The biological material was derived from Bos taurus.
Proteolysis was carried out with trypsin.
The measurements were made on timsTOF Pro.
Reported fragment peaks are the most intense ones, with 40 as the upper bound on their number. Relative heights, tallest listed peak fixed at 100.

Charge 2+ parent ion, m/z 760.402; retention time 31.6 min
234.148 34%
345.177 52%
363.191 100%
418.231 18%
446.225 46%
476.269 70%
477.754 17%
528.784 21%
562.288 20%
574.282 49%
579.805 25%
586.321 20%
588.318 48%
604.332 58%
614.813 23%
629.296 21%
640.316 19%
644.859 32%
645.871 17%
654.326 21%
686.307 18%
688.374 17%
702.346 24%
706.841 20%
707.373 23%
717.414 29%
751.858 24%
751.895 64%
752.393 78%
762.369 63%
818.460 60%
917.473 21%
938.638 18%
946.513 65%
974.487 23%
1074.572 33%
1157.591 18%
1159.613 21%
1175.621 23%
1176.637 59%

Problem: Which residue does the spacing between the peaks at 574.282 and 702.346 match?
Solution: The gap equals 128.064 and corresponds to glutamine (Q), which has a residue mass of 128.059.

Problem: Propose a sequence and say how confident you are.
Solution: {"SGSITQQTIQLESK": 0.99}

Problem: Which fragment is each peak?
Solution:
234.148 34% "y2"
345.177 52% "b4"
363.191 100% "y3"
418.231 18% "a5"
446.225 46% "b5"
476.269 70% "y4"
477.754 17% "?"
528.784 21% "y9-H2O++"
562.288 20% "?"
574.282 49% "b6"
579.805 25% "y10-NH3++"
586.321 20% "y5-H2O"
588.318 48% "y10++"
604.332 58% "y5"
614.813 23% "?"
629.296 21% "?"
640.316 19% "?"
644.859 32% "y11++"
645.871 17% "?"
654.326 21% "?"
686.307 18% "?"
688.374 17% "y12++"
702.346 24% "b7"
706.841 20% "?"
707.373 23% "?"
717.414 29% "y6"
751.858 24% "?"
751.895 64% "precursor-NH3++"
752.393 78% "precursor-NH3++ M+1"
762.369 63% "?"
818.460 60% "y7"
917.473 21% "?"
938.638 18% "?"
946.513 65% "y8"
974.487 23% "?"
1074.572 33% "y9"
1157.591 18% "?"
1159.613 21% "?"
1175.621 23% "y10"
1176.637 59% "?"

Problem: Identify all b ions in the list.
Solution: b4, b5, b6 and b7.

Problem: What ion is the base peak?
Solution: For m/z 363.191, the assignment is y3: the last 3 residues (ESK), charge 1+.

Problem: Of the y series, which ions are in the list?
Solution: y2, y3, y4, y5, y6, y7, y8, y9, y10, y11 and y12.